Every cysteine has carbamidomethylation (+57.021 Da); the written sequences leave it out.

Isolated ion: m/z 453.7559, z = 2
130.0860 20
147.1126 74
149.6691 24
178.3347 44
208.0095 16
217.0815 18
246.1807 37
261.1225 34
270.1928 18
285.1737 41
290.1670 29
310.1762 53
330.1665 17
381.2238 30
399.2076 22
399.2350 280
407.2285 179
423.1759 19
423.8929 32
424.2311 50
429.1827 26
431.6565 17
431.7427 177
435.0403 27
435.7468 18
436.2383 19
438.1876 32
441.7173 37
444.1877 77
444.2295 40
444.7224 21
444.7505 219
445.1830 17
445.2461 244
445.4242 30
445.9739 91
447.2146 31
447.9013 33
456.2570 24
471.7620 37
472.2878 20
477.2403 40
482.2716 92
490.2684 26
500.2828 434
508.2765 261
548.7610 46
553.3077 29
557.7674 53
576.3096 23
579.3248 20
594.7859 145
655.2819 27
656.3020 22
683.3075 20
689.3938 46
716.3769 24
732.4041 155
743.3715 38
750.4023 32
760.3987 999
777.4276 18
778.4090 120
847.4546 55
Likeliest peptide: RIETPYK
ID confidence: 99%
Formula: C41H67N11O12
Error: +0.2 ppm
Cleavages seen: 6 of 6
Observed mass: 905.497 Da
Residues the ladder does not order: none
What each peak is: 147.1126: y1, 310.1762: y2, 407.2285: y3, 508.2765: y4, 750.4023: y6, 270.1928: b2, 399.2350: b3, 500.2828: b4, 760.3987: b6, 130.0860: y1-NH3, 490.2684: y4-H2O, 381.2238: b3-H2O, 482.2716: b4-H2O, 579.3248: b5-H2O, 290.1670: b5-H2O++, 743.3715: b6-NH3, 472.2878: a4, 732.4041: a6, 444.7505: p-H2O++, 445.2461: p-NH3++, 261.1225: internal-PY

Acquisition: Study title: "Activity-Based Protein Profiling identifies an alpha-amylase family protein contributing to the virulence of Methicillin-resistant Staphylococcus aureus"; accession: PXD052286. The sample was obtained from Staphylococcus aureus. The sample: strain: USA300 JE2; material: cells; medium: tryptic soy agar with 100 mM MgCl2; time: 24 h growth; extract: streptavidin enrichment of probe-labelled proteins. The proteins were cleaved with trypsin. Instrument and fragmentation method: LTQ Orbitrap, CID.